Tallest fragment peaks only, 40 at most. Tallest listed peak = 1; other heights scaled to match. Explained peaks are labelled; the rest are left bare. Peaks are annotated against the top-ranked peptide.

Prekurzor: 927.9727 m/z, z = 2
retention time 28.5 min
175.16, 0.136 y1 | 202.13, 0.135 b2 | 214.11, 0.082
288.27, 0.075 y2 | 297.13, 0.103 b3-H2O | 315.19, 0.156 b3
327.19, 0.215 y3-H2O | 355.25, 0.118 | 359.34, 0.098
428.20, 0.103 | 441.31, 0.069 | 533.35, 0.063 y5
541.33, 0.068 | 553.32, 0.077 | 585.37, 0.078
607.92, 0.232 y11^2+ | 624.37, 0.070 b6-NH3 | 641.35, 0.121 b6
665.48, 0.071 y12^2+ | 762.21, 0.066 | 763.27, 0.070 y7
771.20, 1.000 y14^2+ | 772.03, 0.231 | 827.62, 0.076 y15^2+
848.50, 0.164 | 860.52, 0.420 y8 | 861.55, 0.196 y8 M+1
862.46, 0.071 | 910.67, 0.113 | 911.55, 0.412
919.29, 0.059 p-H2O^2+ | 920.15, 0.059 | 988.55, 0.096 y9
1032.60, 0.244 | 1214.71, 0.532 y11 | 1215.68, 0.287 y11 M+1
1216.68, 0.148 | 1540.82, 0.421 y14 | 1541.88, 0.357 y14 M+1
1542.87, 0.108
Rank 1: NSIPNDPEKPMVTSGIR (prob. 99%)
Mods: none
Monoisotopic mass: 1853.9305 Da
Precursor mass error: +0.2 ppm
Matched intensity: 68%
Cleavages seen: 10 of 16
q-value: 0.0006
Order not shown by the fragments: N1-S2, P4-N5, P7-E8, M11-V12, T13-G15

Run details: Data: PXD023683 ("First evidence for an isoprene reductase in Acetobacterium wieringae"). Sample details: organism: enrichment culture (Acetobacterium wieringae and Comamonas sp.); material: cells; medium: H2/bicarbonate minimal medium; treatment: no isoprene; time: 10 days. Digested with trypsin. Mass spectrometer Orbitrap Fusion Lumos, fragmentation HCD. Fragment m/z values are accurate only to about 0.5.